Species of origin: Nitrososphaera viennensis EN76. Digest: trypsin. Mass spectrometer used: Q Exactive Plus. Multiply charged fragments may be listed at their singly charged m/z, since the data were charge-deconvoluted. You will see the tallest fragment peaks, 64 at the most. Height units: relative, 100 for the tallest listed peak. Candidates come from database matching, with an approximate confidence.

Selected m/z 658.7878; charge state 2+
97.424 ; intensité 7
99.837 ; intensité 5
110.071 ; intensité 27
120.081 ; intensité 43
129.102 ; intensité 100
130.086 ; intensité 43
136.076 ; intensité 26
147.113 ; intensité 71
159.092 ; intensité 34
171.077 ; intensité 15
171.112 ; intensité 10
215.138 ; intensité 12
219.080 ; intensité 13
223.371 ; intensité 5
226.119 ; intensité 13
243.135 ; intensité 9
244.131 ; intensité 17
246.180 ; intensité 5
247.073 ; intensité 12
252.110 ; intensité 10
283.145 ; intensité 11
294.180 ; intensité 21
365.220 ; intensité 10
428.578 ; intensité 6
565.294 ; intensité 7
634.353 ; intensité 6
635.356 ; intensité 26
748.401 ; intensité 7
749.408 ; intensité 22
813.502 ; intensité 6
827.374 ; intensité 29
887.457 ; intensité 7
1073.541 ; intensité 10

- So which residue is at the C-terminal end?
  That is lysine (K).

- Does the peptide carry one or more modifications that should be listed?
  None.

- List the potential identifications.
  DMDKMMAEAFK
Match confidence: secure, 99%
Could also be: nothing close

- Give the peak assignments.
  - 129.10: y1-H2O
- 147.11: y1
- 120.08: imm. F
- 130.09: y1-NH3
- 827.37: y7
- 294.18: y2
- 219.08: a2
- 247.07: b2
- 365.22: y3
- 565.29: y5